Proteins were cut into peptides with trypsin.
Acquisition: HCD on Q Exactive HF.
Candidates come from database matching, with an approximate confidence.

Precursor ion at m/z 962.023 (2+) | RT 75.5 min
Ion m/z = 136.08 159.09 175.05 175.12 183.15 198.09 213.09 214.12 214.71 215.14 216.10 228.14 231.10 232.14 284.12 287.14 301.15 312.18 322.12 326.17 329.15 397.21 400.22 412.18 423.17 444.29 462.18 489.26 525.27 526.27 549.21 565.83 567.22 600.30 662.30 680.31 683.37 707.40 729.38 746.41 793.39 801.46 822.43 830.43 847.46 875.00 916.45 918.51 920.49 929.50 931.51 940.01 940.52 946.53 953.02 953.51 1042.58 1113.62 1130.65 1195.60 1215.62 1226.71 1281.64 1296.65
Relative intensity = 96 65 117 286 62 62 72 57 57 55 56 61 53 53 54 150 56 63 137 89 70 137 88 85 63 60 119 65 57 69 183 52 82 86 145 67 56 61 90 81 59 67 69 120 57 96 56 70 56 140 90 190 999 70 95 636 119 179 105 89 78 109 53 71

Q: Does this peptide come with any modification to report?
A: Yes - carbamylation on the N-terminus.

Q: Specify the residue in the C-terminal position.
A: Arginine [R].

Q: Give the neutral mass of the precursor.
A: It comes to 1922.031 Da, via (m/z − 1.00728) × 2.

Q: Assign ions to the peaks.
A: y1 at 175.12, y2 at 232.14, y6 at 746.41, y7 at 847.46, y8 at 946.53, y10 at 1130.65, y10++ at 565.83, y15++ at 801.46, y16++ at 875.00, b1 at 175.05, b2 at 322.12, b3 at 423.17, b5 at 567.22, b6 at 680.31, b7 at 793.39, y6-NH3 at 729.38, y7-NH3 at 830.43, y8-NH3 at 929.50, y9-NH3 at 1042.58, y10-NH3 at 1113.62, y11-NH3 at 1226.71, b4-H2O at 462.18, b5-H2O at 549.21, b6-H2O at 662.30, precursor-H2O++ at 953.02, precursor-NH3++ at 953.51

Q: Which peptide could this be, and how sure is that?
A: (carb)-MFTGSLIAIVTPFRNGR (confidence 90%)

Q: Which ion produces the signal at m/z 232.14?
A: m/z 232.14 corresponds to y2, i.e. the last 2 residues (GR), charge 1+.